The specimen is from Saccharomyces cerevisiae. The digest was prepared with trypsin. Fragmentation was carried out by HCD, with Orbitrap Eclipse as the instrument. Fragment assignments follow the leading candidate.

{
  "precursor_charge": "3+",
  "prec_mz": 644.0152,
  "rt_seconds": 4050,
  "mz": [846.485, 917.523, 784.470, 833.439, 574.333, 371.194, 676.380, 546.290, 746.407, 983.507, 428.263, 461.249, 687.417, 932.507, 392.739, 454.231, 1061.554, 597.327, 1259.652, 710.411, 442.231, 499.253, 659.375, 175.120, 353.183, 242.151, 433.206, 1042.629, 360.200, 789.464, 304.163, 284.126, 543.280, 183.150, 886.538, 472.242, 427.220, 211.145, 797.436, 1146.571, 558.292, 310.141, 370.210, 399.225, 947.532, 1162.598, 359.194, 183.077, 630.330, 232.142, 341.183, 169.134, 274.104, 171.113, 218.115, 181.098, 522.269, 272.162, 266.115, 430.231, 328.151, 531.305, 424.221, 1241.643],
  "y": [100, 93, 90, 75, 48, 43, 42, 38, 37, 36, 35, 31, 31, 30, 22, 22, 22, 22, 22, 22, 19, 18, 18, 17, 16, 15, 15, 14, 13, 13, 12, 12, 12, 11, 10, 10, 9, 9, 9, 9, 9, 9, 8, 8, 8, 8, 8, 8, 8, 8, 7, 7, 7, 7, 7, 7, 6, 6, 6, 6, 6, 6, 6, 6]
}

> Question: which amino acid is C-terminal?
That is arginine (R).

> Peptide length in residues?
17 amino acid residues.

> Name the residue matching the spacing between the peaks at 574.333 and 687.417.
The difference is 113.084, which corresponds to leucine or isoleucine (L/I), residue mass 113.084.

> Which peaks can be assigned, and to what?
a2	169.134
y1	175.120
internal-LSA	272.162
internal-SAD	274.104
y3	360.200
y7++	392.739
b7++	399.225
b4	427.220
y4	461.249
y5	574.333
b5	597.327
y6	687.417
b6	710.411
y7	784.470
b7	797.436
y8	947.532
b9	983.507
b10	1146.571

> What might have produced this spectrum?
PVTEK(+42.01)LSADYPLLTGQR
Match confidence: high, 99%
Could also be: n/a